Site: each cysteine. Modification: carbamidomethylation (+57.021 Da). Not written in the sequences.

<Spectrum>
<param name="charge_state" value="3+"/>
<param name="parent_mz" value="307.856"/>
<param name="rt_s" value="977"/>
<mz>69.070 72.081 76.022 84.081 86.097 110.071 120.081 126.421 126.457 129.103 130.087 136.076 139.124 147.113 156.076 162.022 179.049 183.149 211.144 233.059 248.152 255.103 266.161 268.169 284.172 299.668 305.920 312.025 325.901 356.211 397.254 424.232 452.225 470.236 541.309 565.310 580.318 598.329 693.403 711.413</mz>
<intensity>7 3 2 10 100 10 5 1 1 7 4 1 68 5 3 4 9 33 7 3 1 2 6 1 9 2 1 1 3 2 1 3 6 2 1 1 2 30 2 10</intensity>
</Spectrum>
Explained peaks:
147.113 → y1 +K
284.172 → y2 +H
397.254 → y3 +L
541.309 → y5 +GS
598.329 → y6 +G
299.668 → y6²⁺
711.413 → y7 +L
356.211 → y7²⁺
211.144 → b2 +IP
129.103 → y1-H2O
130.087 → y1-NH3
266.161 → y2-H2O
580.318 → y6-H2O
693.403 → y7-H2O
183.149 → a2
84.081 → imm K-NH3
86.097 → imm L/I
110.071 → imm H
First choice: IPLGGSLHK - confident
Modified residues: none
Calculated monoisotopic mass: 920.5444 Da
Cleavages seen: 6 of 8
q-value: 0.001
Protein match: Proteasome subunit beta (SMACR_08650, A0A8S8ZKE0)
Position in protein: 143-151
Taxon: Sordaria macrospora
Neutral mass: 920.546 Da
Peptide ends: one end was not made by the enzyme
Residues whose order the peaks leave open: I1-P2, G5-S6

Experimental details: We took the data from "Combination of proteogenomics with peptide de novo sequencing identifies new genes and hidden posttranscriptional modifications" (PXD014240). Biological source: Sordaria macrospora. Sample conditions: strain: R19027 (wild type); genotype: wild type; genome: PRJNA391581; material: mycelium; time: 7 days; medium: BMM liquid medium; method: trypsin digestion, pH 8. Peptides were produced with trypsin as the protease.